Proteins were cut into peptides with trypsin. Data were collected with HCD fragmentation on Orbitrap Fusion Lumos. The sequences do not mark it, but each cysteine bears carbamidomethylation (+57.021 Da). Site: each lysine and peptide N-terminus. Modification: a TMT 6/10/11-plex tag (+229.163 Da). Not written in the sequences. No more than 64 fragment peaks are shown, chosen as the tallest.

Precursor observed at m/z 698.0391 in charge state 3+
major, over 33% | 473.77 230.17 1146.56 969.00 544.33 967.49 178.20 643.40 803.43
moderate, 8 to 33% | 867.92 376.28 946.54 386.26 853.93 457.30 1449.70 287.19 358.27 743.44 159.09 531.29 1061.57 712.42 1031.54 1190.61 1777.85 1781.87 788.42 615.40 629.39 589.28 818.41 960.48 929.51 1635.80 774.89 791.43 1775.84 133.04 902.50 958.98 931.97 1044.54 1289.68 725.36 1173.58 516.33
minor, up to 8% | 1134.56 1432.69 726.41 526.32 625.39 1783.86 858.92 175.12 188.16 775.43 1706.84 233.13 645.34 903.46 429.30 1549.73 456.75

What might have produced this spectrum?
- GVASVCVEDWNNRK, probability 99%

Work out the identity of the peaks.
* 376.28 = y1
* 946.54 = y5
* 473.77 = y5²⁺
* 1061.57 = y6
* 531.29 = y6²⁺
* 1190.61 = y7
* 1289.68 = y8
* 645.34 = y8²⁺
* 1449.70 = y9
* 725.36 = y9²⁺
* 774.89 = y10²⁺
* 1635.80 = y11
* 818.41 = y11²⁺
* 1706.84 = y12
* 853.93 = y12²⁺
* 903.46 = y13²⁺
* 287.19 = b1
* 386.26 = b2
* 457.30 = b3
* 544.33 = b4
* 643.40 = b5
* 803.43 = b6
* 902.50 = b7
* 1031.54 = b8
* 1146.56 = b9
* 858.92 = b13²⁺
* 629.39 = y3-NH3
* 743.44 = y4-NH3
* 929.51 = y5-NH3
* 1044.54 = y6-NH3
* 1173.58 = y7-NH3
* 1432.69 = y9-NH3
* 526.32 = b4-H2O
* 625.39 = b5-H2O
* 358.27 = a2
* 429.30 = a3
* 516.33 = a4
* 615.40 = a5
* 775.43 = a6
* 133.04 = Imm-C(cam)
* 159.09 = Imm-W
* 230.17 = cleaved tag

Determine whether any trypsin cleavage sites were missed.
Missed sites: 1, after R13.